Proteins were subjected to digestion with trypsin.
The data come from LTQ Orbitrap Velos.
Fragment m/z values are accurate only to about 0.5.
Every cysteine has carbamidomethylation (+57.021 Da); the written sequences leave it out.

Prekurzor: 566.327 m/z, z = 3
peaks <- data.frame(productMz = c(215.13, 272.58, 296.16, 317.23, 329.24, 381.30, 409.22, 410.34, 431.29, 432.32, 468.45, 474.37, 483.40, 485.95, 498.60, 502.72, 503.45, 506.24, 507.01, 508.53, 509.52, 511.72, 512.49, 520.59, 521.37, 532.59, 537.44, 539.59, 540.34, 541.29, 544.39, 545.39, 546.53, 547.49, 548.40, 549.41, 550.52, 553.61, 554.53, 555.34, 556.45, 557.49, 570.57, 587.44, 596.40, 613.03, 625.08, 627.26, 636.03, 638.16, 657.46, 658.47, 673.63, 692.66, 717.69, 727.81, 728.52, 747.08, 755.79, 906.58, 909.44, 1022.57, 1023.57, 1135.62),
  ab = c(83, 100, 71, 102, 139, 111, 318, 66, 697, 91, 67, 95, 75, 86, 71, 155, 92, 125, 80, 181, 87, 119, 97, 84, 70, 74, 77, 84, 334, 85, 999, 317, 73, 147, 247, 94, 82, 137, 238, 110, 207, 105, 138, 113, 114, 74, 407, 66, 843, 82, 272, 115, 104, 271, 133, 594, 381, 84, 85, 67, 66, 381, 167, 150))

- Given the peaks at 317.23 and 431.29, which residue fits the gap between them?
  For a gap of 114.06, the match is asparagine (N), with residue mass 114.04.

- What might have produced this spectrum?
  EIALMKPGSLLINAAR
Chance of being right: 99%

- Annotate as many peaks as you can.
  215.13 (a2); 296.16 (b3-H2O); 317.23 (y3); 329.24 (y6++); 409.22 (b4-H2O); 410.34 (b4-H2O iso1); 431.29 (y4); 432.32 (y4 iso1); 485.95 (y14+++); 506.24 (y10++); 540.34 (b5-H2O); 541.29 (b5-H2O iso1); 544.39 (y5); 545.39 (y5 iso1); 570.57 (y11++); 625.08 (b12-H2O++); 636.03 (y12++); 657.46 (y6); 658.47 (y6 iso1); 692.66 (y13++); 717.69 (b14-H2O++); 727.81 (y14++); 909.44 (b9-H2O); 1022.57 (b10-H2O); 1023.57 (b10-H2O iso1)